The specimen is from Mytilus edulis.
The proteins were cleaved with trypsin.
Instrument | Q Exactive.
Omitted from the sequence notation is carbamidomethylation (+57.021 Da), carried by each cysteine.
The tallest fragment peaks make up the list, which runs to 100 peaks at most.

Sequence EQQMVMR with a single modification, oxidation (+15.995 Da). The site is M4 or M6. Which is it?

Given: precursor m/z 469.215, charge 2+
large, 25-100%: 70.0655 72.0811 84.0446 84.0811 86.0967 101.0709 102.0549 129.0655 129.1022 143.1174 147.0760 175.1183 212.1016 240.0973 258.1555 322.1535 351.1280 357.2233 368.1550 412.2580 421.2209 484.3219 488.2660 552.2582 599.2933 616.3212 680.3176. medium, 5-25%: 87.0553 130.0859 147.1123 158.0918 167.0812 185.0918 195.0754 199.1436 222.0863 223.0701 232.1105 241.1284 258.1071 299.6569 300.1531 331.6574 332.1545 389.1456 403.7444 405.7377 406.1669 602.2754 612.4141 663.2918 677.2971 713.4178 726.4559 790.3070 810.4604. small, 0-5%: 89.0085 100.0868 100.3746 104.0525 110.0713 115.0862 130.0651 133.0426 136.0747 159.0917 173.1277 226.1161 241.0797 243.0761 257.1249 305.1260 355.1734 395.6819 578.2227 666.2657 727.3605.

Checked against y2 at 322.1535 and y3 at 421.2209: M6 fits, no fit for M4. The modified site is M6, giving EQQMVM(ox)R.

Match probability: 99%
Peak labels:
immonium V 72.0811
immonium E-H2O 84.0446
immonium Q 101.0709
a1 102.0549
immonium M 104.0525
y1-NH3 158.0918
y1 175.1183
b2-H2O 240.0973
b2-NH3 241.0797
b2 258.1071
y2-CH4SO 258.1555
y2-NH3 305.1260
y2 322.1535
y3-CH4SO 357.2233
b3-H2O 368.1550
y3 421.2209
y4-CH4SO 488.2660
y4 552.2582
y5-CH4SO 616.3212
y5-NH3 663.2918
y5 680.3176